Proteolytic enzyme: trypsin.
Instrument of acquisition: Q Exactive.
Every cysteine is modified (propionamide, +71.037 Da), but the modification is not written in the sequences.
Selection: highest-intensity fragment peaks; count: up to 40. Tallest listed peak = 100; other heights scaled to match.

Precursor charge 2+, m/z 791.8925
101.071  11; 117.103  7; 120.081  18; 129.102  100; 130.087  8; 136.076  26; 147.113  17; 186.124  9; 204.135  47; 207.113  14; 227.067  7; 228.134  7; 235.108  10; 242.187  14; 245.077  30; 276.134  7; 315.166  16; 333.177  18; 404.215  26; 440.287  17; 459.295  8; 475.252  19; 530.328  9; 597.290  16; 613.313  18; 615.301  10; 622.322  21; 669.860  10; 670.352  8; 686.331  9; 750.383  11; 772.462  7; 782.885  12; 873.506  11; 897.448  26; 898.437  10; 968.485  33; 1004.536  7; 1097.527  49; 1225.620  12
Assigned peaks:
147.113  y1+
204.135  y2+
333.177  y3+
404.215  y4+
475.252  y5+
622.322  y6+
750.383  y7+
897.448  y8+
968.485  y9+
1097.527  y10+
1225.620  y11+
613.313  y11++
669.860  y12++
245.077  b2+
615.301  b5+
686.331  b6+
129.102  y1-H2O+
130.087  y1-NH3+
186.124  y2-H2O+
315.166  y3-H2O+
227.067  b2-H2O+
597.290  b5-H2O+
782.885  prec-H2O++
242.187  LK internal
276.134  FQ internal
101.071  immonium Q
120.081  immonium F
Call: EDLKEAFQFAAEGK (confident)
Modified residues: none; Theoretical neutral mass: 1581.7675 Da; Intensity explained: 80%; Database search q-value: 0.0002; Neutral mass: 1581.770 Da; Order not fixed by the main ion series: E1-D2